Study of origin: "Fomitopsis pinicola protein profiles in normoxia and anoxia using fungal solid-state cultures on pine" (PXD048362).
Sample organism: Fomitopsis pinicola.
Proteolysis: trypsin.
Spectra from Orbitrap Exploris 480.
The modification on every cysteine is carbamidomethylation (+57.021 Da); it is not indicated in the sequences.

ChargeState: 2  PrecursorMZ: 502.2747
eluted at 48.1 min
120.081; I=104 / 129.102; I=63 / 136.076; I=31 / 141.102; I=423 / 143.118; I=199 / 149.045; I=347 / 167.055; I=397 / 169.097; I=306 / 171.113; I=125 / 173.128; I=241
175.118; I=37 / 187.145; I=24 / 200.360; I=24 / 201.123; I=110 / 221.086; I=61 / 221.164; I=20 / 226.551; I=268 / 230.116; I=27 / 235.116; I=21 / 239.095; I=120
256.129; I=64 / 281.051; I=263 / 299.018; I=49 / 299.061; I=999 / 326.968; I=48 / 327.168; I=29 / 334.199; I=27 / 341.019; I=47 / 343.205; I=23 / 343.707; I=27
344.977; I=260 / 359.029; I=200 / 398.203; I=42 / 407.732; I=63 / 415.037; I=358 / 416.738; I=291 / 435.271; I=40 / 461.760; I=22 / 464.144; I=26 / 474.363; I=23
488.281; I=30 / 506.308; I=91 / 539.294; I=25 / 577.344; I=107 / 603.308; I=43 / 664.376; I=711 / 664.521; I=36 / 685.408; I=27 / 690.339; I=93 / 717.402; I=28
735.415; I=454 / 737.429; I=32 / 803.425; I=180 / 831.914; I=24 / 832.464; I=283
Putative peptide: TVLSDLAER 90%
PTMs: none | Error: +0.3 ppm | Explained intensity: 9% | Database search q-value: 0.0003 | Order not fixed by the main ion series: T1-V2, L6-E8
Annotation:
  173.128 a2
  175.118 y1
  201.123 b2
  488.281 y4
  603.308 y5
  690.339 y6
  803.425 y7